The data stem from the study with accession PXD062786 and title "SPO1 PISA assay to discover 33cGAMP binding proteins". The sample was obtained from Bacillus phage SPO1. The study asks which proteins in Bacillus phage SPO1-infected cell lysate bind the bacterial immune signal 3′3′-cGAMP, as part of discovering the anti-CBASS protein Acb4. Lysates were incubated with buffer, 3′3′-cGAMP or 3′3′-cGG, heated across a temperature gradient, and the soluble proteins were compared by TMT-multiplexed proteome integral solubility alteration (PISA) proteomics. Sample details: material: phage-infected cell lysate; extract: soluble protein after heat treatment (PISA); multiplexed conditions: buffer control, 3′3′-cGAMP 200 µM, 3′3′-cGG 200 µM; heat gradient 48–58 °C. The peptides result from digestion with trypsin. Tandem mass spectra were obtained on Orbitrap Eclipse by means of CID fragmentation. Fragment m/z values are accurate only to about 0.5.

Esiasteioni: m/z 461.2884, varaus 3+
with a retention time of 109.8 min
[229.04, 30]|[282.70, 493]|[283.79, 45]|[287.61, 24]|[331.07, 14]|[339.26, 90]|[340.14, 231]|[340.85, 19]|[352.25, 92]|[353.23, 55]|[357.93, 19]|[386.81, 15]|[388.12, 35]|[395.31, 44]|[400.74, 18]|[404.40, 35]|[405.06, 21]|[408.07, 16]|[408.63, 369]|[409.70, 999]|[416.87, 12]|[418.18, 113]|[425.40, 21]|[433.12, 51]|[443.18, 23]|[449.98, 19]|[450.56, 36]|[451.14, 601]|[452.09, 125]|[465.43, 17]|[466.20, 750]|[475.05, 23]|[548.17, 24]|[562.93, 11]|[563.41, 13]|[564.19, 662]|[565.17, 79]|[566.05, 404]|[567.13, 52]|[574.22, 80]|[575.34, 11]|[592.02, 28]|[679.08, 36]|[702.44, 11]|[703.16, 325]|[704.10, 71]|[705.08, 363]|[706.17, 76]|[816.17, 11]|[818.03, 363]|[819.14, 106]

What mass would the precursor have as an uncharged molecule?
1380.843 Da, found by subtracting 1.00728 from the m/z and multiplying the difference by 3.

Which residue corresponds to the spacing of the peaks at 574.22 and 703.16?
Observed 128.94, residue mass 129.04, matched to glutamate (E).

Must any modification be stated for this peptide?
Yes; a TMTpro tag on the N-terminus and a TMTpro tag on K7.

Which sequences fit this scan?
[TMTpro]-IGVEIDK[TMTpro], high

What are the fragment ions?
b6++ 466.20, y1 451.14, y2 566.05, b5++ 408.63, b4 703.16, y3++ 340.14, y1 iso1 452.09, b1 418.18, b4++ 352.25, b3 574.22, b4 iso1 704.10, y2 iso1 567.13, y1-H2O 433.12, y2-H2O 548.17, b2 475.05, b3 iso1 575.34

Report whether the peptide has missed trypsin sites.
No missed cleavages.